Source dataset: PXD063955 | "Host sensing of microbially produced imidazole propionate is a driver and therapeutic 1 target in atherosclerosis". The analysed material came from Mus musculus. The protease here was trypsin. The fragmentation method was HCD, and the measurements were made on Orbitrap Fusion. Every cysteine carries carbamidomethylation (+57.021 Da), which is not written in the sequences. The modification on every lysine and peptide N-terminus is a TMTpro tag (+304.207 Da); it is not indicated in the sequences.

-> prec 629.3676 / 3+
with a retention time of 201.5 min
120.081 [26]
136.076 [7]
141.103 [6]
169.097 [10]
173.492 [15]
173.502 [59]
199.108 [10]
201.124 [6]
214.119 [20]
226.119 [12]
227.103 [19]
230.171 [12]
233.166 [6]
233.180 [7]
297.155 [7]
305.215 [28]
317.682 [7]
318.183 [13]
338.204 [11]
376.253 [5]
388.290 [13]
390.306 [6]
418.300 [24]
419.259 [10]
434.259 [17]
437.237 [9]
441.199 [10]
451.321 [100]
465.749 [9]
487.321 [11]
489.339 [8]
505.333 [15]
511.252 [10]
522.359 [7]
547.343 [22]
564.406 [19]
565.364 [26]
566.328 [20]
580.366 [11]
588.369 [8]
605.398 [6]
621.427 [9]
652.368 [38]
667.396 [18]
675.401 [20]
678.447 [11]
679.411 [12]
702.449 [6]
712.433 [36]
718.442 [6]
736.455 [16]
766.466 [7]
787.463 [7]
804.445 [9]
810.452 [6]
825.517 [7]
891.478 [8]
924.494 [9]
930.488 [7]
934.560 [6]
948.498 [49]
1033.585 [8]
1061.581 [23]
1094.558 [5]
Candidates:
#1 ELQESGLIFNK - 0.99
Error: +0.2 ppm
Backbone bonds with an ion: 10 of 10
Source protein: Surfeit locus protein 6 (Surf6, P70279)
Location: 186-196
Organism: Mus musculus
Precursor neutral mass: 1885.081 Da
Residues whose order the peaks leave open: none
Fragment matches:
120.081 [26] imm F
136.076 [7] n/a
141.103 [6] n/a
169.097 [10] n/a
173.492 [15] n/a
173.502 [59] n/a
199.108 [10] n/a
201.124 [6] n/a
214.119 [20] n/a
226.119 [12] n/a
227.103 [19] n/a
230.171 [12] n/a
233.166 [6] n/a
233.180 [7] n/a
297.155 [7] n/a
305.215 [28] intact tag
317.682 [7] n/a
318.183 [13] n/a
338.204 [11] n/a
376.253 [5] n/a
388.290 [13] n/a
390.306 [6] n/a
418.300 [24] n/a
419.259 [10] n/a
434.259 [17] b1
437.237 [9] n/a
441.199 [10] n/a
451.321 [100] y1
465.749 [9] n/a
487.321 [11] n/a
489.339 [8] n/a
505.333 [15] n/a
511.252 [10] n/a
522.359 [7] n/a
547.343 [22] b2
564.406 [19] n/a
565.364 [26] y2
566.328 [20] n/a
580.366 [11] n/a
588.369 [8] n/a
605.398 [6] n/a
621.427 [9] n/a
652.368 [38] n/a
667.396 [18] n/a
675.401 [20] b3
678.447 [11] n/a
679.411 [12] n/a
702.449 [6] n/a
712.433 [36] y3
718.442 [6] n/a
736.455 [16] n/a
766.466 [7] n/a
787.463 [7] n/a
804.445 [9] b4
810.452 [6] n/a
825.517 [7] y4
891.478 [8] b5
924.494 [9] n/a
930.488 [7] b6-H2O
934.560 [6] n/a
948.498 [49] b6
1033.585 [8] a7
1061.581 [23] b7
1094.558 [5] n/a